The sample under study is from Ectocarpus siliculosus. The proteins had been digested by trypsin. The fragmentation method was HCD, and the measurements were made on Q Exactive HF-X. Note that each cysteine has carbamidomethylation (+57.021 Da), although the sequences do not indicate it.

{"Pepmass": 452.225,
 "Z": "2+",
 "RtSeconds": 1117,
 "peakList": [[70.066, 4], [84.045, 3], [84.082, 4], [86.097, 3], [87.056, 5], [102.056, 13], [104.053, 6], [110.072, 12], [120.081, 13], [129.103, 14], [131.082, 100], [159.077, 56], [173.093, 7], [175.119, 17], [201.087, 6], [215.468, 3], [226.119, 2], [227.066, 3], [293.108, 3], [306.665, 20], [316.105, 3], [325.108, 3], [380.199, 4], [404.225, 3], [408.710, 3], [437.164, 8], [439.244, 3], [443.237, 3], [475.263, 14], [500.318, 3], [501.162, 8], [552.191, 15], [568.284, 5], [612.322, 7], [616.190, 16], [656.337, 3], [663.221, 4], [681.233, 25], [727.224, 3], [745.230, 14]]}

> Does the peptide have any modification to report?
No, none to report.

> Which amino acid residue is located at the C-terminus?
R, arginine.

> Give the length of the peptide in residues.
8 residues.

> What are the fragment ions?
y1 (175.119), y3 (404.225), y4 (475.263), y5 (612.322), y5++ (306.665), y6++ (380.199), y7++ (408.710), Q-NH3 immonium (84.045), H immonium (110.072), F immonium (120.081)

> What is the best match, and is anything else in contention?
SGFHAQTR
Conf.: secure
Runners-up: n/a

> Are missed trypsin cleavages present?
It has none.